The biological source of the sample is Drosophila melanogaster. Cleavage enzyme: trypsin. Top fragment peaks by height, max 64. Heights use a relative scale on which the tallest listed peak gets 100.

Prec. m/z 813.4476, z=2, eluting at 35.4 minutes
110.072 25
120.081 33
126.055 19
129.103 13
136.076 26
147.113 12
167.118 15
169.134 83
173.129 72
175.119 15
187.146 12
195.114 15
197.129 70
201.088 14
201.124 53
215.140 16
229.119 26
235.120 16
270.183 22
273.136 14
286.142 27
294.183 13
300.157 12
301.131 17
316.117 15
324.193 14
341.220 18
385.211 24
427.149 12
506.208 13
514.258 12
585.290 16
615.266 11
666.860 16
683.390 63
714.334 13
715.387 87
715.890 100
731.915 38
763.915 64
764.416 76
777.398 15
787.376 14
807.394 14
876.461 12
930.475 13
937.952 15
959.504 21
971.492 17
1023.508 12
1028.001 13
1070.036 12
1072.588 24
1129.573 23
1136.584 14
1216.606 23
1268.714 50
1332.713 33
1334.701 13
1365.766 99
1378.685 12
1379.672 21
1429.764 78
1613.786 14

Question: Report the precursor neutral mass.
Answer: 1624.881 Da, which is the difference m/z − 1.00728 multiplied by 2.

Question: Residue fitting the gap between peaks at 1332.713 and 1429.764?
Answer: The gap equals 97.051 and corresponds to proline (P), which has a residue mass of 97.053.

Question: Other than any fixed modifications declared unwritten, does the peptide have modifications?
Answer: Yes: oxidation on M7.

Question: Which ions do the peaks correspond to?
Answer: 120.081 = imm F | 169.134 = a2 | 175.119 = y1 | 197.129 = b2 | 294.183 = b3 | 666.860 = y11++ | 683.390 = y12-CH4SO++ | 715.387 = y12++ | 715.890 = y12++ M+1 | 731.915 = y13-CH4SO++ | 763.915 = y13++ | 764.416 = y13++ M+1 | 777.398 = y6 | 959.504 = y8-CH4SO | 1023.508 = y8 | 1072.588 = y9-CH4SO | 1136.584 = y9 | 1268.714 = y11-CH4SO | 1332.713 = y11 | 1365.766 = y12-CH4SO | 1429.764 = y12

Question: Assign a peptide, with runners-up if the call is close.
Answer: VPPPVIM(ox)VQNVNFR (high)

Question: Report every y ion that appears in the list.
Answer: y1, y6, y8, y9, y11, y12 and y13.

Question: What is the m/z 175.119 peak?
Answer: m/z: 175.119 | Ion: y1 | Description: the last residue (R), charge 1+